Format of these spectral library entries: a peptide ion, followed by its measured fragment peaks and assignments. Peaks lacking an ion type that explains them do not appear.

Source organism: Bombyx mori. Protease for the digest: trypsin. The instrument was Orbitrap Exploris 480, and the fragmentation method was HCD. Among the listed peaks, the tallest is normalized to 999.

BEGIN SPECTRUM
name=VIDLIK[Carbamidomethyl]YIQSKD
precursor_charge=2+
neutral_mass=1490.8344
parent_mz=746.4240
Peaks
185.1651 : 999 a2;
198.1261 : 52 int SK-H2O;
199.1821 : 56 int LI-CO;
201.1234 : 155 int ID-CO;
213.1599 : 361 b2;
216.0999 : 42 int QS;
216.1344 : 340 int SK;
227.1765 : 43 int LI;
229.1185 : 195 int ID;
242.1516 : 52 int IQ;
262.1400 : 279 y2;
299.2097 : 62 int IK[Carbamidomethyl];
326.1819 : 67 int QSK-H2O;
328.1873 : 944 b3;
342.2035 : 161 int IDL;
344.1935 : 49 int QSK;
349.1722 : 287 y3;
405.2134 : 67 int YIQ;
413.2773 : 149 a4;
441.2725 : 348 b4;
459.2184 : 97 y4-H2O;
462.2726 : 107 int IK[Carbamidomethyl]Y;
477.2297 : 163 y4;
554.3555 : 74 b5;
575.3573 : 51 int LIK[Carbamidomethyl]Y;
582.8356 : 62 y9^2;
590.3201 : 205 y5;
640.3501 : 104 y10^2;
696.8903 : 69 y11^2;
753.3797 : 218 y6;
902.5379 : 252 b7;
938.4962 : 427 y7;
1015.6285 : 96 b8;
1051.5802 : 220 y8;
1143.6777 : 45 b9;
1279.6926 : 310 y10
END SPECTRUM
Reliability: fairly confident

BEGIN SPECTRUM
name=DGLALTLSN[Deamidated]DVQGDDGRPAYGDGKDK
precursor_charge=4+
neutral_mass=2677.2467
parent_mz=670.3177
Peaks
187.1093 : 84 y3-NH3^2;
242.1509 : 96 int GLA;
258.1447 : 193 a3;
262.1406 : 304 y2;
268.1656 : 106 int ALT-H2O;
286.1407 : 896 b3;
286.1769 : 157 int ALT;
300.0830 : 81 int SN[Deamidated]D-H2O;
318.0939 : 288 int SN[Deamidated]D;
357.1778 : 530 b4;
417.1590 : 83 int SN[Deamidated]DV;
442.2658 : 129 a5;
447.2571 : 413 y4;
470.2599 : 134 b5;
553.2991 : 262 b6-H2O;
571.3062 : 112 b6;
582.2897 : 222 y11^2;
619.3054 : 116 y6;
639.8050 : 198 y12^2;
666.3891 : 73 b7-H2O;
697.3190 : 150 y13^2;
716.8159 : 139 y14-H2O^2;
717.3188 : 155 y14-NH3^2;
725.8335 : 999 y14^2;
780.8552 : 146 y15-H2O^2;
781.3527 : 432 y15-NH3^2;
789.8638 : 403 y15^2;
839.3956 : 246 y16^2;
896.9095 : 179 y17^2;
950.4641 : 170 y9;
954.4177 : 157 y18^2;
954.9240 : 206 y18^2 isotope;
988.9346 : 111 y19-H2O^2;
997.9448 : 443 y19^2;
1001.4946 : 91 b10;
1163.5807 : 136 y11;
1278.5961 : 92 y12
END SPECTRUM
Reliability: confident